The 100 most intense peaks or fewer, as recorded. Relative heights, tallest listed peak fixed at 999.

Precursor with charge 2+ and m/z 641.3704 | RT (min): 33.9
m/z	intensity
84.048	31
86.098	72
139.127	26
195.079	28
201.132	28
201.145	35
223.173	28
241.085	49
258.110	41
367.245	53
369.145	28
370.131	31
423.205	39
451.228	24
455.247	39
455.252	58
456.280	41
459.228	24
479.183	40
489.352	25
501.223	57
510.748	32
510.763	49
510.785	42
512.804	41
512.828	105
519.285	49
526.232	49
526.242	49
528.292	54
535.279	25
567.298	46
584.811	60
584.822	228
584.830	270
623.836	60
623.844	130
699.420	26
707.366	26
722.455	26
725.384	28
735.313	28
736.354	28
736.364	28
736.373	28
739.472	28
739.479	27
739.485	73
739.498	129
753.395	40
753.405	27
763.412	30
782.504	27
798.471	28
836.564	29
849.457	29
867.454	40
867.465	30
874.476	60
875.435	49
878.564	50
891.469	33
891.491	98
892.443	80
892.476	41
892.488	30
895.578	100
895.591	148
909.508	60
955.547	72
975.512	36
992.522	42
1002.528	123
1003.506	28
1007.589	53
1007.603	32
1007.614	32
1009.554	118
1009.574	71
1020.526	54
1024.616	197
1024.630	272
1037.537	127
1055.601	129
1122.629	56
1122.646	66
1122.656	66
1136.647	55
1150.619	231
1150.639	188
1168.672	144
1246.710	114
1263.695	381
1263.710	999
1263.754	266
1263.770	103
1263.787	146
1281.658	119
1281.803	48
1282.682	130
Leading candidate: QEERPIRQIL (0.99)
Precursor mass error: +4.8 ppm
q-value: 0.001
Protein: Eukaryotic translation initiation factor 3 subunit K (EIF3K, Q9UBQ5)
Protein positions: 94-103
Measured neutral mass: 1280.726 Da
Interpreted peaks:
739.485 → y_6
895.578 → y_7 +R
1024.630 → y_8 +E
512.828 → y_8^2
258.110 → b_2 +QE
753.395 → b_6
909.508 → b_7 +R
455.247 → b_7^2
1037.537 → b_8 +Q
519.285 → b_8^2
1150.639 → b_9 +I
722.455 → y_6-NH3
878.564 → y_7-NH3
1007.603 → y_8-NH3
1136.647 → y_9-NH3
241.085 → b_2-NH3
369.145 → b_3-H2O
370.131 → b_3-NH3
526.232 → b_4-NH3
736.364 → b_6-NH3
891.469 → b_7-H2O
892.476 → b_7-NH3
1020.526 → b_8-NH3
510.763 → b_8-NH3^2
567.298 → b_9-NH3^2
1009.554 → a_8
1122.646 → a_9
367.245 → internal-RPI
86.098 → Imm-L/I

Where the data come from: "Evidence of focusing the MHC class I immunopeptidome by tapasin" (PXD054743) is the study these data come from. Organism of origin: Homo sapiens. Sample details: strain: LCL 721.220; material: B-lymphoblast cell line; genotype: HLA-B*44:05 with tapasin; extract: MHC class I immunoaffinity purified peptides, acid eluted; fraction: 6. A protease was not used on the sample before the peptides were measured. What were the spectra measured on? TripleTOF 5600.